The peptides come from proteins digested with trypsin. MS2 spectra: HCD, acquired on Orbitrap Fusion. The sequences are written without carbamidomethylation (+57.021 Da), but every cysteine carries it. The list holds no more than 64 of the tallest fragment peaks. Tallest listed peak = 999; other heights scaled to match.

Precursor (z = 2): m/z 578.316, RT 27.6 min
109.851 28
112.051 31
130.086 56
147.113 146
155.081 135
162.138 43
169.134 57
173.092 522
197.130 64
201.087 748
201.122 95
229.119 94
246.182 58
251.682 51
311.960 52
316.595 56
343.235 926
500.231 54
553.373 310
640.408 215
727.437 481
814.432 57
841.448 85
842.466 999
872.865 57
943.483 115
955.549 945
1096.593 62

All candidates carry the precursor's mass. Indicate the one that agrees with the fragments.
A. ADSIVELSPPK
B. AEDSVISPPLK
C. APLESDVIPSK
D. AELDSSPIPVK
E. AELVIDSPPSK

The peptide is AELDSSPIPVK (D). The number of matched b and y ions is 1 for A, 3 for B, 1 for C, 9 for D and 4 for E.

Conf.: 99%
Annotated peaks: 130.086 = y1-NH3, 147.113 = y1, 169.134 = int(PV-CO), 173.092 = a2, 197.130 = int(PV), 201.087 = b2, 201.122 = int(LD-CO), 229.119 = int(LD), 246.182 = y2, 343.235 = y3, 553.373 = y5, 640.408 = y6, 727.437 = y7, 842.466 = y8, 955.549 = y9